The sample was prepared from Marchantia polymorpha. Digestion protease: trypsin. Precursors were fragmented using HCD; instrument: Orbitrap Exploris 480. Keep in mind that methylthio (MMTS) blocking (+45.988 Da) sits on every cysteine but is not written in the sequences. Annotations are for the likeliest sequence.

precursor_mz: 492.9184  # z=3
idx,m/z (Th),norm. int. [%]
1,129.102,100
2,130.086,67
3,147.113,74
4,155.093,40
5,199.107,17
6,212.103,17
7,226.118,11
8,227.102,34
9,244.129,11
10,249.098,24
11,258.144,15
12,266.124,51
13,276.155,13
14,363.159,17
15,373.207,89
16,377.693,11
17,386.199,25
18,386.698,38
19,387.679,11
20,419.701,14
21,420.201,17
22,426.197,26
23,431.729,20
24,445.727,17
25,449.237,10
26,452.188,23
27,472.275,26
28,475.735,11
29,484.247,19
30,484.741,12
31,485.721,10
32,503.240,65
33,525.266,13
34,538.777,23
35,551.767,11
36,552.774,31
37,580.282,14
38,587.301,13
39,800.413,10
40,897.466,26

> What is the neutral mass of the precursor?
1475.733 Da, calculated as (m/z − 1.00728) × 3.

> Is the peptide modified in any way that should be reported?
No modifications to list.

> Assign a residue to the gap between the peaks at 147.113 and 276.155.
The peaks are 129.042 apart, matching glutamate (E) with residue mass 129.043.

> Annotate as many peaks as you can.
[(147.11, "y1"), (276.16, "y2"), (373.21, "y3"), (472.28, "y4"), (587.30, "y5"), (800.41, "y7"), (897.47, "y8"), (449.24, "y8(2+)"), (266.12, "b2"), (452.19, "b4"), (580.28, "b5"), (445.73, "b8(2+)"), (503.24, "b9(2+)"), (552.77, "b10(2+)"), (129.10, "y1-18"), (130.09, "y1-17"), (258.14, "y2-18"), (249.10, "b2-17"), (387.68, "b7-17(2+)"), (199.11, "internal PE-28"), (212.10, "internal PN"), (227.10, "internal PE"), (244.13, "internal DK"), (426.20, "internal PNVD"), (525.27, "internal PNVDV")]

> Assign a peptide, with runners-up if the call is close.
HQADKPNVDVPEK, very high, 99%